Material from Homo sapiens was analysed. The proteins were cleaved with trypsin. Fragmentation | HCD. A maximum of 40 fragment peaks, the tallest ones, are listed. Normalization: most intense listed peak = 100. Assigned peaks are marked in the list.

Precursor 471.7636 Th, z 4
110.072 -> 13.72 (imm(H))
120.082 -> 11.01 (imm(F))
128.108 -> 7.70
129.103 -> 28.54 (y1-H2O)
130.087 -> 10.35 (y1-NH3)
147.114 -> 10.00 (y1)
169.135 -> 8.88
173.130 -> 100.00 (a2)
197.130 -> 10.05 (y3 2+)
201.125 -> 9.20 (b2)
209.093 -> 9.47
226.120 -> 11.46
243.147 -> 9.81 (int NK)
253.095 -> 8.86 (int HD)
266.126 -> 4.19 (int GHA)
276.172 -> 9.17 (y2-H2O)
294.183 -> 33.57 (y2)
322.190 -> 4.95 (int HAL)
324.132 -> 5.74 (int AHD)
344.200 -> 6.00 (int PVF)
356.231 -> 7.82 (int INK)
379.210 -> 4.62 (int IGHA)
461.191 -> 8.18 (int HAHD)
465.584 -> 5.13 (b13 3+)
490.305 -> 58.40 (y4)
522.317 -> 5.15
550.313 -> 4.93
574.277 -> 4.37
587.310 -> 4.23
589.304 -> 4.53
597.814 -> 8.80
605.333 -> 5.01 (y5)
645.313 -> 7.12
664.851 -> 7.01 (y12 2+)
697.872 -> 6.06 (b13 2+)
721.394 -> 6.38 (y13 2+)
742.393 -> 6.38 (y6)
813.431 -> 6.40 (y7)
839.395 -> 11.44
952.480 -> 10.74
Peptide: SINKIGHALHAHDPVFK 99%
Modifications: none; Elemental formula: C86H134N26O22; Source protein: Phytanoyl-CoA dioxygenase domain-containing protein 1 (PHYHD1, Q5SRE7); Neutral mass: 1883.025 Da; Residues whose order the peaks leave open: S1-I2, N3-K4, G6-H10